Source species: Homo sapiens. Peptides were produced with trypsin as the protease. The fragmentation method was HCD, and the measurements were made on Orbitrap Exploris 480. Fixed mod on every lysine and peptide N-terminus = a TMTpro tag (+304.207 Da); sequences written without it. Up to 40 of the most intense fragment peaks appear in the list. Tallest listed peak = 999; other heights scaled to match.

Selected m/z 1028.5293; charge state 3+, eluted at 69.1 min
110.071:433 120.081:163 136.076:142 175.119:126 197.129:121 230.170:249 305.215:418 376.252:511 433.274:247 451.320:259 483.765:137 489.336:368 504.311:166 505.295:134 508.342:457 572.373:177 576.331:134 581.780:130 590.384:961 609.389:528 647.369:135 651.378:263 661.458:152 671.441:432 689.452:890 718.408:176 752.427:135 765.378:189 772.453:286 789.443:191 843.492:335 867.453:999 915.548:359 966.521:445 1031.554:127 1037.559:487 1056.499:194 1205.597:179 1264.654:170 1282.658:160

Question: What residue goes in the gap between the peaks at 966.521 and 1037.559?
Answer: Gap 71.038: alanine (A), residue mass 71.037.

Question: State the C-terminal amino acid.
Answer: K = lysine.

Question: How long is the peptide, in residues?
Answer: A total of 26 residues.

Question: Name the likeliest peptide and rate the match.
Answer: QAFTDVATGSLGQGLGAACGMAYTGK
Conf.: confident
Alternatives: none

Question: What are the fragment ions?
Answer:
  120.081 imm(F)
  136.076 imm(Y)
  305.215 intact tag
  433.274 b1
  451.320 y1
  504.311 b2
  508.342 y2
  609.389 y3
  651.378 b3
  752.427 b4
  772.453 y4
  843.492 y5
  867.453 b5
  966.521 b6
  1031.554 y7
  1037.559 b7
  1205.597 y9
  1264.654 b10-H2O
  1282.658 b10

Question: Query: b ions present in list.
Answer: b1, b2, b3, b4, b5, b6, b7 and b10.